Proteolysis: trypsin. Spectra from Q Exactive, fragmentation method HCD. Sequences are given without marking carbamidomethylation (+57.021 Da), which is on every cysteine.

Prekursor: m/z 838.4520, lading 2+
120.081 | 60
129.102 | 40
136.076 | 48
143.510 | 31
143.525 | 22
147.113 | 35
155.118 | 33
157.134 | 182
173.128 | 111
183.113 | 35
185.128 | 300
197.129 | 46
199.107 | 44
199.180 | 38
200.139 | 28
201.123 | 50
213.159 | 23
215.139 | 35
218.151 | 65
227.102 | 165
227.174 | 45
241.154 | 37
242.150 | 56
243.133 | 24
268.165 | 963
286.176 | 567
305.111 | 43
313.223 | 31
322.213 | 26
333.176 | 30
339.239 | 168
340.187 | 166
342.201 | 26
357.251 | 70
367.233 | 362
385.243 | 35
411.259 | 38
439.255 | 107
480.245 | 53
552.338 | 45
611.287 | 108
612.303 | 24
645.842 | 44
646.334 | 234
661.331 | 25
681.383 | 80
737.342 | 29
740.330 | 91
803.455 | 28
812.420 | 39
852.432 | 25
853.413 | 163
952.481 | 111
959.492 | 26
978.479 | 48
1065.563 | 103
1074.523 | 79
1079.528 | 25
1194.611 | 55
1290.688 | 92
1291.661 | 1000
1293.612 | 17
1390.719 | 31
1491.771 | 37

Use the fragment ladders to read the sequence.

Precursor neutral mass is 1674.889 Da (m/z 838.4520, charge state 2+).

y fragments, read from the C-terminus, starting with one water and one proton (19.018):
y1 147.113: +128.095 = K
y2 218.151: +71.038 = A
y3 333.176: +115.025 = D
y4 480.245: +147.069 = F
y5 611.287: +131.042 = M
y6 740.330: +129.043 = a gap consistent with E
y7 853.413: +113.083 = L/I
y8 952.481: +99.068 = V
y9 1065.563: +113.082 = L/I
y10 1194.611: +129.048 = E
y11 1291.661: +97.050 = P
y12 1390.719: +99.058 = V
y13 1491.771: +101.052 = T
Step from the final y ion to the whole peptide (MH+): 184.13 = a gap that could be A + L/I

We read the b series from the N-terminus, starting from a proton (1.007):
b2 185.128: +184.121 = a gap that could be A + L/I
b3 286.176: +101.048 = T
b4 385.243: +99.067 = V

So far the sequence reads [gap 184.121]TVPELVL[gap 129.043]MFDAK, with masses in place of the unread parts. L = Leu or Ile.

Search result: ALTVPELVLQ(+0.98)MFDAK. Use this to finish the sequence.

184.121 = AL (calculated 184.121)
129.043 = Q(+0.98) (calculated 129.043)
Peptide mass: 1674.890 Da (calculated).

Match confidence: almost certain, 99%
Marked peaks: 1291.661 -> y11, 268.165 -> b3-H2O, 286.176 -> b3, 367.233 -> b4-H2O, 185.128 -> b2, 646.334 -> y11 2+, 157.134 -> a2, 340.187 -> int(PEL), 227.102 -> int(PE), 853.413 -> y7, 952.481 -> y8, 611.287 -> y5, 439.255 -> int(VPEL), 1065.563 -> y9, 740.330 -> y6, 681.383 -> int(PELVLQ(+0.98)), 357.251 -> a4, 218.151 -> y2, 120.081 -> imm F, 1194.611 -> y10, 480.245 -> y4, 201.123 -> y2-NH3, 197.129 -> int(VP), 552.338 -> int(PELVL), 199.107 -> int(PE-CO), 129.102 -> y1-H2O, 411.259 -> int(LTVP), 1491.771 -> y13, 147.113 -> y1, 215.139 -> int(LT), 385.243 -> b4, 1390.719 -> y12, 333.176 -> y3, 200.139 -> y2-H2O, 342.201 -> int(ELV), 243.133 -> int(EL), 213.159 -> int(LV)